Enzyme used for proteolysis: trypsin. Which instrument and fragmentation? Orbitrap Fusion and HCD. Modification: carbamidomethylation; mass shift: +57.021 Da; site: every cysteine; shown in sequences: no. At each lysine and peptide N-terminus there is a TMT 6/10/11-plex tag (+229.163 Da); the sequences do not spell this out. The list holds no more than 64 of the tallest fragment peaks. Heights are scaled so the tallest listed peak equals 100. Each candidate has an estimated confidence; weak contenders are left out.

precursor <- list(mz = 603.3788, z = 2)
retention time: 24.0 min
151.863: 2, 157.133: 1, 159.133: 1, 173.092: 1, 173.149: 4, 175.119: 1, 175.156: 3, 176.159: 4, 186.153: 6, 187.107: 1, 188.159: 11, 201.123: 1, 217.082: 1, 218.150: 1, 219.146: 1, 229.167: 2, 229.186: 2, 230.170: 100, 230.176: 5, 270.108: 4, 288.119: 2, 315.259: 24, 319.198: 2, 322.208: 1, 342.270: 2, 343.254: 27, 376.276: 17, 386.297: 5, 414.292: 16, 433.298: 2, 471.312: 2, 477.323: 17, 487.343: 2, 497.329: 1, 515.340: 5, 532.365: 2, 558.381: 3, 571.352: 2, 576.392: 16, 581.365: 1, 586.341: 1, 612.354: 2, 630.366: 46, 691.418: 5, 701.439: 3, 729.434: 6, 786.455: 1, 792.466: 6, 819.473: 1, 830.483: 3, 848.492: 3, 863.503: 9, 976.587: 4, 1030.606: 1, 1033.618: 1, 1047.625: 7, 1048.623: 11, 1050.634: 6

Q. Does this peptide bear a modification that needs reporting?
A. No, nothing to report.

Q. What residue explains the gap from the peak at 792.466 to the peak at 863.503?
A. Measured gap 71.037 versus residue mass 71.037: a match to alanine (A).

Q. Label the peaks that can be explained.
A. 376.276 is y1 +K, 477.323 is y2 +T, 576.392 is y3 +V, 691.418 is y4 +D, 792.466 is y5 +T, 863.503 is y6 +A, 343.254 is b1 +L, 414.292 is b2 +A, 515.340 is b3 +T, 630.366 is b4 +D, 729.434 is b5 +V, 830.483 is b6 +T, 558.381 is y3-H2O, 497.329 is b3-H2O, 612.354 is b4-H2O, 315.259 is a1, 386.297 is a2, 487.343 is a3, 701.439 is a5, 173.092 is internal-AT, 201.123 is internal-VT, 217.082 is internal-TD, 270.108 is internal-ATD-H2O, 288.119 is internal-ATD, 230.170 is intact tag

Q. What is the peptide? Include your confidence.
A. {"LATDVTK": "99%"}